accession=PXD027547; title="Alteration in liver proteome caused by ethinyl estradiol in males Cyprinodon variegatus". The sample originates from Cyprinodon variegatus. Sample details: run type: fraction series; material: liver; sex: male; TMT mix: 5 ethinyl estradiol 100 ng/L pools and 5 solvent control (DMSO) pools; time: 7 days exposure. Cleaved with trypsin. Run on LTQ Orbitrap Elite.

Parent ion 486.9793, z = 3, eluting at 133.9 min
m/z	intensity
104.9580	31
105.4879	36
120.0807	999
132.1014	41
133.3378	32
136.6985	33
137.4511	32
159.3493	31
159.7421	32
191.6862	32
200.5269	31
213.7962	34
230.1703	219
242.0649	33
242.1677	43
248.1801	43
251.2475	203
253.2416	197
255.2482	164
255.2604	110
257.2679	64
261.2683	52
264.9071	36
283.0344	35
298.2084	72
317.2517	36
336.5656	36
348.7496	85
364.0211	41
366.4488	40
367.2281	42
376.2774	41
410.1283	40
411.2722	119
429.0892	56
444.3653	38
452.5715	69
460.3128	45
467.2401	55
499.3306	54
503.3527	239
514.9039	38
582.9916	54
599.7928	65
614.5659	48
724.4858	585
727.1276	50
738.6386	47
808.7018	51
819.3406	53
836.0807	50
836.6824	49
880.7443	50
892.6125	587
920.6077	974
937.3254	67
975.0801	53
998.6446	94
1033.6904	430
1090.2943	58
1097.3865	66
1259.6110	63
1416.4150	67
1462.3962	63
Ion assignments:
132.1014  y1
367.2281  b1
724.4858  b2
411.2722  b3^2
920.6077  b4
1033.6904  b5
892.6125  a4
120.0807  F immonium
230.1703  whole tag
Match: [+229.1629]-HK[+229.1629]PVLFFL (95%)
Modified residues: a TMT 6/10/11-plex tag on the N-terminus and a TMT 6/10/11-plex tag on K2
Calculated monoisotopic mass: 1457.9164 Da
Backbone bonds with an ion: 6 of 7
From protein: Alanine--glyoxylate aminotransferase (A0A3Q2FHK7)
Protein positions: 182-189
Observed mass: 1457.916 Da
Order taken from the database: none